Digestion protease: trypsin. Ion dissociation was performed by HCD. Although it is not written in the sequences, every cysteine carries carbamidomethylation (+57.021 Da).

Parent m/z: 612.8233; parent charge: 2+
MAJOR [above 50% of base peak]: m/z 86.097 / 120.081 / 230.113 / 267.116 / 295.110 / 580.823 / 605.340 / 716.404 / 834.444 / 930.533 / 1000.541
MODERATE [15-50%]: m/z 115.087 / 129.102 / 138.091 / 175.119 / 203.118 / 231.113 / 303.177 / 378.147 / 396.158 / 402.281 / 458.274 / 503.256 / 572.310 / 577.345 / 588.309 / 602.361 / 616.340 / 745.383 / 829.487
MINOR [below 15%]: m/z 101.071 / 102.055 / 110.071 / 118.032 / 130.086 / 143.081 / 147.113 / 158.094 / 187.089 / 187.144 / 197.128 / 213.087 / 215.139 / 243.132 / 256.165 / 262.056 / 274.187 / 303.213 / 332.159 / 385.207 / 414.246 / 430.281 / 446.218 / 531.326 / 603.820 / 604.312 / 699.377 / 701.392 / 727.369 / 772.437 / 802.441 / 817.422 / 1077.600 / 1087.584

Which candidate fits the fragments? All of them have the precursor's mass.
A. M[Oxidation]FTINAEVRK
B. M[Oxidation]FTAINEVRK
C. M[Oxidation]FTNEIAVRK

Chosen: A (M[Oxidation]FTINAEVRK).

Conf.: 0.99
Annotation: imm(L/I) = 86.097, imm(E) = 102.055, imm(F) = 120.081, y1-H2O+ = 129.102, y1-NH3+ = 130.086, y1+ = 147.113, b2-CH4SO+ = 231.113, a2+ = 267.116, b2+ = 295.110, y2+ = 303.213, b3-CH4SO+ = 332.159, b3-H2O+ = 378.147, b3+ = 396.158, y3+ = 402.281, y4+ = 531.326, precursor-CH4SO++ = 580.823, y5+ = 602.361, precursor-H2O++ = 603.820, precursor-NH3++ = 604.312, y6-NH3+ = 699.377, y6+ = 716.404, y7+ = 829.487, y8+ = 930.533, y9+ = 1077.600